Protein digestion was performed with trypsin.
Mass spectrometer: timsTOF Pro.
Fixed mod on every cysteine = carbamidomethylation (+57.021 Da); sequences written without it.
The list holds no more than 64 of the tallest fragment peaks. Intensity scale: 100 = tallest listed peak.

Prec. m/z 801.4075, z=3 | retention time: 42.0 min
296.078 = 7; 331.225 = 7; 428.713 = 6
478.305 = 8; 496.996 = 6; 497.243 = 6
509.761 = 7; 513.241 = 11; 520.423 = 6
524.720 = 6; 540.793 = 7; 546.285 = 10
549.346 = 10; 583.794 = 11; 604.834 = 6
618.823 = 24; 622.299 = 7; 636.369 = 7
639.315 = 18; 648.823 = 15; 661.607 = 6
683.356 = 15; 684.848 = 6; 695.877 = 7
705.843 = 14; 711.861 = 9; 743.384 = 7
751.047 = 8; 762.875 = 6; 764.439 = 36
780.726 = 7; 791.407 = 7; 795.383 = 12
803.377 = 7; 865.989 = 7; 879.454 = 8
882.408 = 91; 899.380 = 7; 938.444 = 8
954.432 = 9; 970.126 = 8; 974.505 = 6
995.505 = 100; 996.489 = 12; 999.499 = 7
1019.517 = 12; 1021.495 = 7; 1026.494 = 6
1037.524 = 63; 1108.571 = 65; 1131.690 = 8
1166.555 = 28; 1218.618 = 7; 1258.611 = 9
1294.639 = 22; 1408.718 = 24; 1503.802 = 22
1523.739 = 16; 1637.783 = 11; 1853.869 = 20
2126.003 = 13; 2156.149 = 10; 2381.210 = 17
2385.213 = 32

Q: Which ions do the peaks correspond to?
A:
478.305: y4
549.346: y5
636.369: y6
764.439: y7
879.454: y8
1037.524: y10
1166.555: y11
583.794: y11²⁺
1294.639: y12
882.408: b8
995.505: b9
1108.571: b10
618.823: b11²⁺
683.356: b12²⁺
711.861: b13²⁺
1523.739: b14
1853.869: b17
1019.517: y10-H2O
639.315: y12-NH3²⁺
546.285: b10-NH3²⁺
1218.618: b11-H2O
954.432: b18-NH3²⁺
2126.003: b20-NH3

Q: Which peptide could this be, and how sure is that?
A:
1. EAM[Oxidation]GHNLIILQEGTDQSAFALK, very high, 98%